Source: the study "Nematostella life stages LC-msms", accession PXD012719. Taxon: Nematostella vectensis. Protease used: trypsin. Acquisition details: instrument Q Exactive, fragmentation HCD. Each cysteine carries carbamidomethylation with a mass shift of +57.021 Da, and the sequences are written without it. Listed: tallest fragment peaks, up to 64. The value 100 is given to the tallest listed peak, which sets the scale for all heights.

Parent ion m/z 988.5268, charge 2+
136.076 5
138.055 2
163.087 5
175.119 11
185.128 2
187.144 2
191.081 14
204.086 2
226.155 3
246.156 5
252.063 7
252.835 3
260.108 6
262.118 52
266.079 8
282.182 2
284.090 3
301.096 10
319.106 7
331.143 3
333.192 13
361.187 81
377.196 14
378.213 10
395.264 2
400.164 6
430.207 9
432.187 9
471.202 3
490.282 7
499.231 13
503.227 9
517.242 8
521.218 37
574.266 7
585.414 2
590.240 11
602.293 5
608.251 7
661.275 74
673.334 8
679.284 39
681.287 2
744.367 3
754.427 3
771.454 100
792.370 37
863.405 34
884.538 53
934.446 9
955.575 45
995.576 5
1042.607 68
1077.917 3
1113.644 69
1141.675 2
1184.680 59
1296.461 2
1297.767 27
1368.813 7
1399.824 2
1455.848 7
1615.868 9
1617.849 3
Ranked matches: {"(carb)-FAVCSALAASALPALIMAR": "90%"}
Chemical formula: C87H146N24O24S2 | Monoisotopic mass: 1975.0383 Da | Share of listed intensity explained: 87% | Source protein: Large ribosomal subunit protein uL4 C-terminal domain-containing protein (NEMVEDRAFT_v1g237610, A7SZ61)
Ion assignments: 163.087 a1; 175.119 y1; 185.128 internal AL; 191.081 b1; 246.156 y2; 260.108 internal VC; 262.118 b2; 282.182 internal ALP; 301.096 internal CSA-H2O; 319.106 internal CSA; 331.143 internal AVC; 333.192 a3; 361.187 b3; 377.196 y3; 395.264 internal LPAL; 432.187 internal CSAL; 490.282 y4; 521.218 b4; 590.240 b5-H2O; 608.251 b5; 661.275 b6-H2O; 679.284 b6; 754.427 y7-NH3; 771.454 y7; 792.370 b7; 863.405 b8; 884.538 y8; 934.446 b9; 955.575 y9; 1042.607 y10; 1113.644 y11; 1184.680 y12; 1297.767 y13; 1368.813 y14; 1455.848 y15; 1615.868 y16